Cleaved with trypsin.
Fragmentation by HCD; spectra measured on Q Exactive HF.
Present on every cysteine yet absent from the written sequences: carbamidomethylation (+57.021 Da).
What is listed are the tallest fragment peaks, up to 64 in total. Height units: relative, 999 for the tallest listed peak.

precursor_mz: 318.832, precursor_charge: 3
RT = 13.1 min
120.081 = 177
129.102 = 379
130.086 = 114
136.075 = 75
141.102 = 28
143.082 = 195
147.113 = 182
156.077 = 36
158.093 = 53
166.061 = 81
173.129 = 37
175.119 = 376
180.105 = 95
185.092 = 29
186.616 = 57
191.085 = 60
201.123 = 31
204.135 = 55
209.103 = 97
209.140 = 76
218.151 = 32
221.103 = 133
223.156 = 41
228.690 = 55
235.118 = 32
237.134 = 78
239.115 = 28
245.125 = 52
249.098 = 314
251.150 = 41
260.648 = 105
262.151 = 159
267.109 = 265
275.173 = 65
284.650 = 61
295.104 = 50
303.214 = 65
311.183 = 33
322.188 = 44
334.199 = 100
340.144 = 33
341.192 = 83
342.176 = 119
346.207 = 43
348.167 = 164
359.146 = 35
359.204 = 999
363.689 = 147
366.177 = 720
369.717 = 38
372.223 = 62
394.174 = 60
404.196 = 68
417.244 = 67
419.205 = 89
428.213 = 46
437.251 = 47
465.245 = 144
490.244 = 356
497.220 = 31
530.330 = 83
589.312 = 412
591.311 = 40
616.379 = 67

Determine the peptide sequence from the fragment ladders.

The precursor's neutral mass is 953.474 Da, given m/z 318.832 and charge 3+.

The y series is read from the C-terminus and starts from water plus a proton (19.018):
y1 175.119: +156.101 = R
y2 262.151: +87.032 = S
y3 359.204: +97.053 = P
y4 490.244: +131.040 = M
y5 589.312: +99.068 = V
Final y -> MH+: 365.17 = unidentified residues

b ions: N-terminus first, starting mass one proton (1.007):
b(n) 366.177: +365.170 = unidentified residues
b(n) 465.245: +99.068 = V

So far the sequence reads (365.170 Da)VMPSR, with masses in place of the unread parts.

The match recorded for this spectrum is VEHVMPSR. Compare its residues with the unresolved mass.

365.170 Da is VEH, whose residues add up to 365.170.
Calculated mass 953.475 Da; observed 953.474 Da.

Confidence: 0.99
Peak labels: 158.093 = y1-NH3 | 175.119 = y1 | 180.105 = y3++ | 185.092 = int. PS | 201.123 = a2 | 209.140 = int. HV-CO | 237.134 = int. HV | 239.115 = int. EH-CO | 245.125 = y2-NH3 | 249.098 = int. EH-H2O | 262.151 = y2 | 267.109 = int. EH | 341.192 = y3-H2O | 342.176 = y3-NH3 | 348.167 = b3-H2O | 359.204 = y3 | 363.689 = y6++ | 366.177 = b3 | 419.205 = y7-H2O++ | 428.213 = y7++ | 437.251 = a4 | 465.245 = b4 | 490.244 = y4 | 497.220 = int. EHVM | 589.312 = y5